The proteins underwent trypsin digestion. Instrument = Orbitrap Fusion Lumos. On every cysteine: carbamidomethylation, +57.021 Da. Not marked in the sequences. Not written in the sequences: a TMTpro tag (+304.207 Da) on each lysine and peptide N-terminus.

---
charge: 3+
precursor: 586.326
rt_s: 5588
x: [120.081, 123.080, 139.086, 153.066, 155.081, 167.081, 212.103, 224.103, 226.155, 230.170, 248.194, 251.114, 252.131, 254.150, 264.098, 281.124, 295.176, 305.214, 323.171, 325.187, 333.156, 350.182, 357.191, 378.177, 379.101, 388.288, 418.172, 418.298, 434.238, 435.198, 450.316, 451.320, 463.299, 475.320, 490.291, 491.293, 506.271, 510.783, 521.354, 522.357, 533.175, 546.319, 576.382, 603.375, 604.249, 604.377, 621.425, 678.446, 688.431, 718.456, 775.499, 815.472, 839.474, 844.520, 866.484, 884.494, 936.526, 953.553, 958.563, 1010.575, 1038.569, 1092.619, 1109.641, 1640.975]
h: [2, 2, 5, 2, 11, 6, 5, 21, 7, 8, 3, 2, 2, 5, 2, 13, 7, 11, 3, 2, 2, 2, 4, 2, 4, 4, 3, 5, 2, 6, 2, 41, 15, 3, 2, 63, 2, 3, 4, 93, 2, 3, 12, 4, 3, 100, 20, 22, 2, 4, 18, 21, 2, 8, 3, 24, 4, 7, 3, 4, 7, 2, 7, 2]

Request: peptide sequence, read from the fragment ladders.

A precursor at m/z 586.326 with charge 3+ means a neutral mass of 1755.956 Da.

In the y series, reading runs from the C-terminus and begins at water plus a proton (19.018):
y1 451.320: +432.302 = K(+304.21)
y2 522.357: +71.037 = A
y3 621.425: +99.068 = V
y4 678.446: +57.021 = G
y5 775.499: +97.053 = P
Beyond the last y ion, up to the whole peptide (MH+): 981.46 = a gap that this step does not resolve

Take a proton (1.007) as the start and read the b series from the N-terminus:
b1 491.293: +490.286 = W with the terminal +304.21
b2 604.377: +113.084 = L/I
b4 815.472: +211.095 = possibly N + P (order not shown)

The complement of y 775.499 lies 167.00 from b 815.472: S(+79.97)

Combined: WL(211.095 Da)S(ph)PGVAK. These steps give only the mass of each gap. L = Leu or Ile.

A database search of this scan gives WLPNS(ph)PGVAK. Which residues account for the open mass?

211.095 = PN (calculated 211.096)
Peptide mass: 1755.957 Da (calculated).

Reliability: 99%
Identified fragments: y1 451.320, y2 522.357, y3 621.425, y4 678.446, y5 775.499, b1 491.293, b2 604.377, b4 815.472, y6-H3PO4 844.520, y7-H3PO4 958.563, b5-H3PO4 884.494, b7-H3PO4 1038.569, a1 463.299, a2 576.382, internal PG 155.081, internal PN 212.103, internal PGV 254.150, internal LPN 325.187, internal PNS(ph) 379.101, internal PNS(ph)PG 533.175, cleaved tag 305.214